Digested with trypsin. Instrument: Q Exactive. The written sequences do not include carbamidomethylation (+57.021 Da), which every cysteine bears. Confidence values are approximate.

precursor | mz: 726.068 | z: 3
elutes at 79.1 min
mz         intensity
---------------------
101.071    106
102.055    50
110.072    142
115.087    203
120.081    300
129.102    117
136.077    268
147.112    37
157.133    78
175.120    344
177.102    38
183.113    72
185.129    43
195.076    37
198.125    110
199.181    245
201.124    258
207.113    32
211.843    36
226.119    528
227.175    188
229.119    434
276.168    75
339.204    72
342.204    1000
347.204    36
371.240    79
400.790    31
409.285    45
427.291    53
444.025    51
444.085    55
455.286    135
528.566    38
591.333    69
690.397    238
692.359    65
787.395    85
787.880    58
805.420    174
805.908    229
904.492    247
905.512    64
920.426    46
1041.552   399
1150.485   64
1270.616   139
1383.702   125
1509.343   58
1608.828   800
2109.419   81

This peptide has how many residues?
19 residues in total.

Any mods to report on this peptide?
No, none.

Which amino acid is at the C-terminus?
Arginine, written R.

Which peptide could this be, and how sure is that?
1. LDLLIPQLNDHVDVLMATR	secure

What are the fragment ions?
101.071 (Q immonium), 110.072 (H immonium), 175.120 (y1), 198.125 (internal PQ-CO), 199.181 (internal LL-CO), 201.124 (a2), 226.119 (internal PQ), 227.175 (internal LL), 229.119 (b2), 276.168 (y2), 339.204 (internal IPQ), 342.204 (b3), 347.204 (y3), 427.291 (a4), 455.286 (b4), 591.333 (y5), 690.397 (y6), 692.359 (y12++), 805.420 (y7), 904.492 (y8), 1041.552 (y9), 1270.616 (y11), 1383.702 (y12), 1608.828 (y14)

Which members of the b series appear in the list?
b2, b3 and b4.

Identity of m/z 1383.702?
m/z 1383.702 is y12: the last 12 residues (LNDHVDVLMATR), charge 1+.

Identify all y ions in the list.
y1, y2, y3, y5, y6, y7, y8, y9, y11, y12 and y14.

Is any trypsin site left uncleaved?
No site was missed.